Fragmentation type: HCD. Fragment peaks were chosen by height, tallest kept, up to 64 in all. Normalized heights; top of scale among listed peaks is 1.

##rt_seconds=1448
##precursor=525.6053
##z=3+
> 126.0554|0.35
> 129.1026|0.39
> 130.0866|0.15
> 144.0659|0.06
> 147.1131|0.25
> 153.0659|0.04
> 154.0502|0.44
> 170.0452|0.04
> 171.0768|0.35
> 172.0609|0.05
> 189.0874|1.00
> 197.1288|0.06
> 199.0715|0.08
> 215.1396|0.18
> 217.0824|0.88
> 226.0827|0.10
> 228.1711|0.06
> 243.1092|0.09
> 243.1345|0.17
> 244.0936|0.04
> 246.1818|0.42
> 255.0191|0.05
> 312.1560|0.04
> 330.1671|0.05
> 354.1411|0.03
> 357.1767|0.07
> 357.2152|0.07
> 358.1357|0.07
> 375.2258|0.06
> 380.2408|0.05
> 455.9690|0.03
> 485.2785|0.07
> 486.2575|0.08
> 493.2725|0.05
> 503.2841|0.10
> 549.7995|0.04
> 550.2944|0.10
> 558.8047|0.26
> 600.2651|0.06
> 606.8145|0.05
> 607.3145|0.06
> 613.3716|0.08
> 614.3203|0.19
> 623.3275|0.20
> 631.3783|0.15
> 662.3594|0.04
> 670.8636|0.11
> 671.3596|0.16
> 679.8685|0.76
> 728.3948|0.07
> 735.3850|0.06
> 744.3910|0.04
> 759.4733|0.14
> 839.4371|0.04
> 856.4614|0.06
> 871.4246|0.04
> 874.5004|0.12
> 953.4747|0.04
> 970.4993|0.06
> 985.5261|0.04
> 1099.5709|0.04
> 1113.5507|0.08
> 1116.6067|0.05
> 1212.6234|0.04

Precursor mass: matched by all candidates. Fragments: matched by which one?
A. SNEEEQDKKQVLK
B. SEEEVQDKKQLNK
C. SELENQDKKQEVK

C
b and y ion matches: 2 for A, 4 for B and 15 for C.

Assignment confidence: 0.99
Peak assignments:
147.1131: y1
246.1818: y2
375.2258: y3
503.2841: y4
631.3783: y5
759.4733: y6
380.2408: y6(2+)
874.5004: y7
1116.6067: y9
558.8047: y9(2+)
623.3275: y10(2+)
679.8685: y11(2+)
744.3910: y12(2+)
217.0824: b2
330.1671: b3
129.1026: y1-18
130.0866: y1-17
228.1711: y2-18
357.2152: y3-18
486.2575: y4-17
613.3716: y5-18
985.5261: y8-17
493.2725: y8-17(2+)
1099.5709: y9-17
549.7995: y9-18(2+)
550.2944: y9-17(2+)
614.3203: y10-18(2+)
670.8636: y11-18(2+)
671.3596: y11-17(2+)
735.3850: y12-18(2+)
199.0715: b2-18
312.1560: b3-18
189.0874: a2
215.1396: int. EL-28
226.0827: int. EN-18
243.1092: int. NQ
243.1345: int. EL
244.0936: int. EN
357.1767: int. LEN
358.1357: int. NQD